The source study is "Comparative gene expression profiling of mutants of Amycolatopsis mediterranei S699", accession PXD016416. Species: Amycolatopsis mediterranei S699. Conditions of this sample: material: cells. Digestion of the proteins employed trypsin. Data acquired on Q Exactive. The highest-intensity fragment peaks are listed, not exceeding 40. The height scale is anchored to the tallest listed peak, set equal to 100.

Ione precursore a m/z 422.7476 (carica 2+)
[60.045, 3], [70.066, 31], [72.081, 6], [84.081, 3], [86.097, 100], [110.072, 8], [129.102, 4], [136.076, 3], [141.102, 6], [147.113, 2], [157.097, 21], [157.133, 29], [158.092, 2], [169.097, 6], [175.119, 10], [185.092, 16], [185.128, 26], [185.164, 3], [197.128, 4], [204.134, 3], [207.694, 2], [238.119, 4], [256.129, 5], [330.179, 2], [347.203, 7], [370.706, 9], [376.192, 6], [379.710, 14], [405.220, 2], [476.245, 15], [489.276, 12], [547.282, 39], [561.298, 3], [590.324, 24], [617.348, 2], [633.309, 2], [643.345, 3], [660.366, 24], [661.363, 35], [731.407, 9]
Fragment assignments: 175.119 [y1 +R] | 347.203 [y3 +TA] | 476.245 [y4 +E] | 547.282 [y5 +A] | 660.366 [y6 +I] | 731.407 [y7 +A] | 185.128 [b2 +LA] | 158.092 [y1-NH3] | 330.179 [y3-NH3] | 643.345 [y6-NH3] | 157.133 [a2] | 86.097 [imm L/I]
Likeliest peptide: LAIAETAR - 0.99
Elemental formula: C36H65N11O12
Theoretical neutral mass: 843.4814 Da
Mass error: -0.9 ppm
Explained intensity: 53%
Cleavages seen: 6 of 7
From protein: Magnesium chelatase subunit ChlI (RAM_25115, A0A9R0NZH4)
Location: 368-375
Species: Amycolatopsis mediterranei
Residues whose order the peaks leave open: T6-A7